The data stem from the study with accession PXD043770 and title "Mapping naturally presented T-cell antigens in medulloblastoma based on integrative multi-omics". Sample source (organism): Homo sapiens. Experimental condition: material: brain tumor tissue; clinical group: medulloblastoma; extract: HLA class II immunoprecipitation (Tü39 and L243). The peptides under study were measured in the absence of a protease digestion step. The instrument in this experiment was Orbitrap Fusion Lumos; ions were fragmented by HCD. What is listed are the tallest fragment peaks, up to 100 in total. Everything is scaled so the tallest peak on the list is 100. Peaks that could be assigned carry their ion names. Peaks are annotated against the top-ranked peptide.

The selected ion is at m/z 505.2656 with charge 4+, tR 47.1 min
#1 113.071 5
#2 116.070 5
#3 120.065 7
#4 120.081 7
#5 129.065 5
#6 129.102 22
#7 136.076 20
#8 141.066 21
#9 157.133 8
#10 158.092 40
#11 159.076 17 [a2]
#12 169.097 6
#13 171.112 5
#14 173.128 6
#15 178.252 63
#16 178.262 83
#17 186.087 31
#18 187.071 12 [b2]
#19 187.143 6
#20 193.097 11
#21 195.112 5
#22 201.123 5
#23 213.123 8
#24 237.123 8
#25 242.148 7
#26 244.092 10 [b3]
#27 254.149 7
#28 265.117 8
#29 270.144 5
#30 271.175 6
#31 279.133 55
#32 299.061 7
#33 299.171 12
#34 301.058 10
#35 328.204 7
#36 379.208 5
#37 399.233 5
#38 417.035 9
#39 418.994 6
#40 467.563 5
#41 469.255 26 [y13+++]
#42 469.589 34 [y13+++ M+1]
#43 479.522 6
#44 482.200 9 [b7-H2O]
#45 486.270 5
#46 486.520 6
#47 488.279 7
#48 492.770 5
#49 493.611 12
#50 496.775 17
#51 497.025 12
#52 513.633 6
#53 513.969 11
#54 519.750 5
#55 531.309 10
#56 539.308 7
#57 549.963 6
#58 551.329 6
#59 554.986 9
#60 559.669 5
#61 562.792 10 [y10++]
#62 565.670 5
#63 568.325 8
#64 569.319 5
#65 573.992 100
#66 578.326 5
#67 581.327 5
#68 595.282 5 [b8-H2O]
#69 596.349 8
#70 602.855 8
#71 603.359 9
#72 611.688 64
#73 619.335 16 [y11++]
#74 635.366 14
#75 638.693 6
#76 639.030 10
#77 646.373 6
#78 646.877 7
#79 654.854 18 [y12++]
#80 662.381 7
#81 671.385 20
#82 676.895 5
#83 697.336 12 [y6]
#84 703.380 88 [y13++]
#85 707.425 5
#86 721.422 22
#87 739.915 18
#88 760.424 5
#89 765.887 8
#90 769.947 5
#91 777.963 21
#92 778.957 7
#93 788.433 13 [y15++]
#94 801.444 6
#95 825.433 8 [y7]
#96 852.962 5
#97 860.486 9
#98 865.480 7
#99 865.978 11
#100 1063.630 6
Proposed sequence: GEGAGAGLPALDLAKAQREHG [high]
Mods: none
Molecular formula: C85H140N28O29
Calculated monoisotopic mass: 2017.0341 Da
Explained intensity: 20%
Bond coverage: 9 of 20
Measured neutral mass: 2017.033 Da